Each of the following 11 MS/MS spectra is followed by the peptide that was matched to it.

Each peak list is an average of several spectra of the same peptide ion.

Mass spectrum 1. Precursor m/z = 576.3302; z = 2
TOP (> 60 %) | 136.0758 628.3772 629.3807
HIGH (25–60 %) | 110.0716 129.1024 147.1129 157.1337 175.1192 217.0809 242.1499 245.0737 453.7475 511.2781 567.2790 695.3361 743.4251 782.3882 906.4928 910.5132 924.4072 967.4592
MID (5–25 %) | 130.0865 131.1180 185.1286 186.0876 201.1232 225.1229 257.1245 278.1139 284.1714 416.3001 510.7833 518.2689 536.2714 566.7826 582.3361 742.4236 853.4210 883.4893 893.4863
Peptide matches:
* IQQSINALHK	probable, 90%
Stretches of unproven order: I1-Q2, Q3-I5, N6-L8
Fragment ions: {"Imm-H": 110.07, "y1-H2O": 129.10, "y1-NH3": 130.09, "y1": 147.11, "b2-NH3": 225.12, "b2": 242.15, "y2": 284.17, "y9-H2O^2": 510.78, "y9-NH3^2": 511.28, "y5": 582.34, "y8-NH3": 893.49, "y8": 910.51}

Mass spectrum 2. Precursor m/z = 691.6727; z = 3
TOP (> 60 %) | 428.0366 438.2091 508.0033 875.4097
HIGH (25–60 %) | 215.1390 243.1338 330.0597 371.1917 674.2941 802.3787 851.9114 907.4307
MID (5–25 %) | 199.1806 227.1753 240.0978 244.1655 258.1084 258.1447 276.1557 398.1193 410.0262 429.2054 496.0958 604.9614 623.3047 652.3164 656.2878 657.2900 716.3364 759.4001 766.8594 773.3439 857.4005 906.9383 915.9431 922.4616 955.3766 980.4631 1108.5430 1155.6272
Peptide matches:
* IEQVATGEHWYGQQAVEK	confident, 99%
Species: Escherichia coli; Stretches of unproven order: G7-E8, G12-V16, E17-K18
Fragment ions: {"a2": 215.14, "internal-EQ-H2O": 240.10, "b2": 243.13, "internal-EQ": 258.11, "y2-H2O": 258.14, "y2": 276.16, "b3": 371.19, "y10^2": 623.30, "y12^2": 716.34, "y7": 759.40, "y13^2": 766.86, "y14^2": 802.38, "y15^2": 851.91, "y16-H2O^2": 906.94, "y16-NH3^2": 907.43, "y16^2": 915.94, "y8": 922.46, "y17^2": 980.46, "y9": 1108.54}

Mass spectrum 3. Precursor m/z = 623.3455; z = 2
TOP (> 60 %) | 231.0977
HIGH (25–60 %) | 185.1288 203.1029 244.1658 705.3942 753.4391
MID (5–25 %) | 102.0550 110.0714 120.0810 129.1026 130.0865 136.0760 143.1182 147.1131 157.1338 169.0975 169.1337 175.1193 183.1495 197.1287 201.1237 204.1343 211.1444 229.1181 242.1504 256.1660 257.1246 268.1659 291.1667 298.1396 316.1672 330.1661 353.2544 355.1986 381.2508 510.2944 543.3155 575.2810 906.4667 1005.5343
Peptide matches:
* IAAAN(+0.98)VPAFVSGK	confident, 99%
Species: Escherichia coli; Stretches of unproven order: I1-A2, A4-V6, P7-V10
Fragment ions: {"Imm-F": 120.08, "y1-H2O": 129.10, "y1-NH3": 130.09, "y1": 147.11, "a2": 157.13, "b2": 185.13, "y2": 204.13, "b3": 256.17, "internal-VPA": 268.17, "y3": 291.17, "internal-PAF": 316.17, "y7": 705.39}

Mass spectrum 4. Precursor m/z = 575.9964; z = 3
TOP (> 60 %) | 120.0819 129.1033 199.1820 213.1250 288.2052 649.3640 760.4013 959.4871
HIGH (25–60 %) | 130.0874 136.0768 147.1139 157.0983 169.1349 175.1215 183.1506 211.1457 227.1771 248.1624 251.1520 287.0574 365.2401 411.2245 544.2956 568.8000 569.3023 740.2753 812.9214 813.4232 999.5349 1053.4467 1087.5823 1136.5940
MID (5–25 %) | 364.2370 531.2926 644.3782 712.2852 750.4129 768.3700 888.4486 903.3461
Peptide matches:
* ILTTPIKAEDLQDIR	confident, 99%
Species: Escherichia coli; Stretches of unproven order: P5-I6, E9-D10, Q12-D13
Fragment ions: {"y1": 175.12, "a2": 199.18, "b2": 227.18, "y2": 288.21, "y4": 531.29, "y9^2": 544.30, "y5": 644.38, "y11^2": 649.36, "y13^2": 750.41, "y7": 888.45, "y8": 959.49, "y9": 1087.58}

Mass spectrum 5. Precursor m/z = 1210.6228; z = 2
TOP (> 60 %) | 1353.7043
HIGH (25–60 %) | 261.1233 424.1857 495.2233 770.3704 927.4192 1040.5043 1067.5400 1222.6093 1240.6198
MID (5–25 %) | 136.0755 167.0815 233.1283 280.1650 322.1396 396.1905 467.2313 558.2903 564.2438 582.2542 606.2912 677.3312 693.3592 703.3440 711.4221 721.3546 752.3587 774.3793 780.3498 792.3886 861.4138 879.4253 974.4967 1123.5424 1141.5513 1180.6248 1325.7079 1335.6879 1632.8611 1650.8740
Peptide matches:
* IDDAEVHFLTVIPSLPYYASLG	probable, 90%
Species: Escherichia coli; Stretches of unproven order: I1-H7, P13-L15, P16-G22
Fragment ions: {"Imm-Y": 136.08, "internal-PY-CO": 233.13, "internal-PY": 261.12, "internal-YAS": 322.14, "internal-PYY": 424.19, "internal-PYYA": 495.22, "internal-PSLPY": 558.29, "internal-PYYAS": 582.25, "internal-PSLPYY": 721.35, "y7-H2O": 752.36, "y7": 770.37, "b7": 780.35, "b8": 927.42, "b9": 1040.50, "y10": 1067.54, "b10-H2O": 1123.54, "b10": 1141.55, "y11": 1180.62, "b11-H2O": 1222.61, "b11": 1240.62, "a12": 1325.71, "b12-H2O": 1335.69, "b12": 1353.70, "b15-H2O": 1632.86, "b15": 1650.87}

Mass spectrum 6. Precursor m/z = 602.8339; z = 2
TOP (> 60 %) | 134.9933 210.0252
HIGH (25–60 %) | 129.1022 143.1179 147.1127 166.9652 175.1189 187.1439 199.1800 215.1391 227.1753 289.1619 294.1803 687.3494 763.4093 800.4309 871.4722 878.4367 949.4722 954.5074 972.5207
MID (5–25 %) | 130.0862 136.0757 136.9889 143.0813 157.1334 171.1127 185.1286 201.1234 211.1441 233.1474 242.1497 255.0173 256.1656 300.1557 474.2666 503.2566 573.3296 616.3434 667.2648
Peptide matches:
* KAMLQDIATLT	probable, 90%
Species: Escherichia coli; Stretches of unproven order: K1-D6, L10-T11
Fragment ions: {"y2-H2O": 215.14, "y2": 233.15, "internal-DIA": 300.16, "b6": 687.35, "b7": 800.43, "b8": 871.47, "b9-H2O": 954.51, "b9": 972.52}

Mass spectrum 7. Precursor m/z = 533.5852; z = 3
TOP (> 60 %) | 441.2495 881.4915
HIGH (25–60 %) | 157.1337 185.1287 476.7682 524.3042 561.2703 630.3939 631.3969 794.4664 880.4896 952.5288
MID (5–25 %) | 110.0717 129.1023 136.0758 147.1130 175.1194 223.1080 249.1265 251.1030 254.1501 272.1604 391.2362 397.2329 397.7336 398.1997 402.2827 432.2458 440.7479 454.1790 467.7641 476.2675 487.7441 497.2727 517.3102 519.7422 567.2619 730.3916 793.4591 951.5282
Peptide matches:
* KDAM(+15.99)VPM(+15.99)GGLLC(+57.02)M(+15.99)K	probable, 90%
Species: Escherichia coli; Stretches of unproven order: K1-V5, P6-L10, C12-M13
Fragment ions: {"y1-H2O": 129.10, "y1": 147.11, "b4-CH4SO": 398.20, "y3": 454.18, "y9-CH4SO^2": 487.74, "b5-CH4SO": 497.27, "y9^2": 519.74, "b5": 561.27, "y4": 567.26, "y7-CH4SO": 730.39}

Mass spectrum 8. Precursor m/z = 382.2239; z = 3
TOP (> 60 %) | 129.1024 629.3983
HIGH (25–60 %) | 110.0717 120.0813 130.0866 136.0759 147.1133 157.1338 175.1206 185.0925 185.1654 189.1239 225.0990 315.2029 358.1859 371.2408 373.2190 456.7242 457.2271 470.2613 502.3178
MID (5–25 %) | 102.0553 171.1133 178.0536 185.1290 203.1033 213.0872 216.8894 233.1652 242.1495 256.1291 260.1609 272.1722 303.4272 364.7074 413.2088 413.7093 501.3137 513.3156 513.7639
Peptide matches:
* IATTEPGTKVK	probable, 90%
Species: Escherichia coli; Stretches of unproven order: I1-A2, T3-E5, P6-V10
Fragment ions: {"Imm-E": 102.06, "y1-H2O": 129.10, "y1-NH3": 130.09, "y1": 147.11, "a2": 157.13, "b2": 185.13, "internal-PGT": 256.13, "y6^2": 315.20, "y6": 629.40}

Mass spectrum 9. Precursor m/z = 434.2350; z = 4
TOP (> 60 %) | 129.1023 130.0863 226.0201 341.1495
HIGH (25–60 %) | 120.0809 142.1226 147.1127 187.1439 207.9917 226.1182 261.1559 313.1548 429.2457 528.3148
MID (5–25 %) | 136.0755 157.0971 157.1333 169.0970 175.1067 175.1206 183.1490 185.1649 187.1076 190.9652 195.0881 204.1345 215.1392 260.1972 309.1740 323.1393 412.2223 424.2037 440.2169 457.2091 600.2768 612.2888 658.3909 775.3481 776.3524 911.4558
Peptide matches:
* ITTSLGHIDDNHAVIK	probable, 90%
Species: Escherichia coli; Stretches of unproven order: I1-T2, T3-I8, D9-V14
Fragment ions: {"y1-H2O": 129.10, "y1-NH3": 130.09, "y1": 147.11, "a2": 187.14, "b2": 215.14, "y2": 260.20, "y8": 911.46}

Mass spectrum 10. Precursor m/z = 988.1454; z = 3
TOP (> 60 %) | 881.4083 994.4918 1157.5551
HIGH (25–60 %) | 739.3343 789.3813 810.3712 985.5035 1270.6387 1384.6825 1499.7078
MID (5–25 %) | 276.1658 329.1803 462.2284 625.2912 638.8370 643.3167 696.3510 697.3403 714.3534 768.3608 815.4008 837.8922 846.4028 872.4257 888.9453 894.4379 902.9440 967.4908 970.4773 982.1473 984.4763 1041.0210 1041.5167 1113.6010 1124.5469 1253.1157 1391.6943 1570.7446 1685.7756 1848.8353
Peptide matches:
* KAEQWATGLKYDAN(+0.98)N(+0.98)IYLAANYGETR	confident, 99%
Species: Escherichia coli; Stretches of unproven order: K1-E3, Q4-W5, A13-N14, G23-E24, T25-R26
Fragment ions: {"y2": 276.17, "b3": 329.18, "y4": 462.23, "y5": 625.29, "b11^2": 638.84, "b5": 643.32, "b12^2": 696.35, "b6": 714.35, "y6": 739.33, "b14^2": 789.38, "y7": 810.37, "b7": 815.40, "b15-H2O^2": 837.89, "b8": 872.43, "y8": 881.41, "b16-H2O^2": 894.44, "b9-H2O": 967.49, "precursor-H2O^3": 982.15, "b9": 985.50, "y9": 994.49, "b18^2": 1041.52, "b10": 1113.60, "y10": 1157.56, "y11": 1270.64, "b12": 1391.69}

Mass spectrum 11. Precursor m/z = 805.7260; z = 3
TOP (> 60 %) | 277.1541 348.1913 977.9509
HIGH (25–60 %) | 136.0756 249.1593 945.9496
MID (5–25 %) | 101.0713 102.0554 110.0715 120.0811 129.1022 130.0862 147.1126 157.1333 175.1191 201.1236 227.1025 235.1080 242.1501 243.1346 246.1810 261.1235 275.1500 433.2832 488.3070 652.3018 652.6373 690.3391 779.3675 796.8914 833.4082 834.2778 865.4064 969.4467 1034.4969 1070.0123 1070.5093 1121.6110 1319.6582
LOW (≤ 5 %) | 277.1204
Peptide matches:
* IYALPEM(+15.99)SEEDGYKVADLEVK	probable, 90%
Species: Escherichia coli; Stretches of unproven order: I1-Y2, P5-D11, G12-D17, L18-E19
Fragment ions: {"Imm-E": 102.06, "y1-H2O": 129.10, "y1-NH3": 130.09, "Imm-Y": 136.08, "y1": 147.11, "internal-PE": 227.10, "internal-YA": 235.11, "internal-LE": 243.13, "y2": 246.18, "a2": 249.16, "b2": 277.15, "b3": 348.19, "y4": 488.31, "y17-CH4SO^2": 945.95, "y17^2": 977.95, "y18^2": 1034.50, "y19^2": 1070.01, "y19^2 M+1": 1070.51, "y10": 1121.61}

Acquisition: Organism of origin: Escherichia coli. Peptides were fragmented with HCD.